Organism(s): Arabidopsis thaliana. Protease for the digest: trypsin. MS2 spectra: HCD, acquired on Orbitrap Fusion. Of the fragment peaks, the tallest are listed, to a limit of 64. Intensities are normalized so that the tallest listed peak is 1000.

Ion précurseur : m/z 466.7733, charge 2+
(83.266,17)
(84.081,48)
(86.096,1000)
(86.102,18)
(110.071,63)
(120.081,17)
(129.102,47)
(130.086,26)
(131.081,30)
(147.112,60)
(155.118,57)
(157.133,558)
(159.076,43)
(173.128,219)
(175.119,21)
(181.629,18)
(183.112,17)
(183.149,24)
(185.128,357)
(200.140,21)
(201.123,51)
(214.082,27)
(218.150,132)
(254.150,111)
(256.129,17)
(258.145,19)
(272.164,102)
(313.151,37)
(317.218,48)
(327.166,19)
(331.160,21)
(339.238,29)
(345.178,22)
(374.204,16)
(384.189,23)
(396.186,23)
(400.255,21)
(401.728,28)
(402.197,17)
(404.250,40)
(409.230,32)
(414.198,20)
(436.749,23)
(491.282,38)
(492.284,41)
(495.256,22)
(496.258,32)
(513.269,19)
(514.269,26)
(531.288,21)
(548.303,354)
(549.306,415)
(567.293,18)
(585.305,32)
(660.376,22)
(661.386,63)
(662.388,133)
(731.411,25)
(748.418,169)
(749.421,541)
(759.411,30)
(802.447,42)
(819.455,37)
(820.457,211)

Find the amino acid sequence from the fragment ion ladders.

Precursor m/z 466.7733 at 2+ works out to 931.532 Da neutral mass.

y series, C-terminal residue first, counted from water plus a proton (19.018):
y1 147.112: +128.094 = K
y2 218.150: +71.038 = A
y3 317.218: +99.068 = V
y4 404.250: +87.032 = S
y5 491.282: +87.032 = S
y6 548.303: +57.021 = G
y7 661.386: +113.083 = L/I
y8 748.418: +87.032 = S
y9 819.455: +71.037 = A
Interval from the last y ion to the full peptide (MH+): 113.08 = L/I

b ladder as read from the N-terminus, with a proton (1.007) as the base:
b2 185.128: +184.121 = possibly A + L/I
b3 272.164: +87.036 = S

The match is the peptide LASIGSSVAK. Its calculated mass is 931.534 Da. Note that the steps do not separate L from I.

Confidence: 0.99
Peak identities: y1 (147.11), y2 (218.15), y3 (317.22), y4 (404.25), y5 (491.28), y6 (548.30), y7 (661.39), y8 (748.42), y9 (819.46), b2 (185.13), b3 (272.16), y1-H2O (129.10), y1-NH3 (130.09), y2-H2O (200.14), y2-NH3 (201.12), b3-H2O (254.15), a2 (157.13), internal-AS-CO (131.08), internal-AS (159.08), internal-SIG (258.15), internal-GSSV (331.16), internal-SIGS (345.18), imm K-NH3 (84.08), imm L/I (86.10)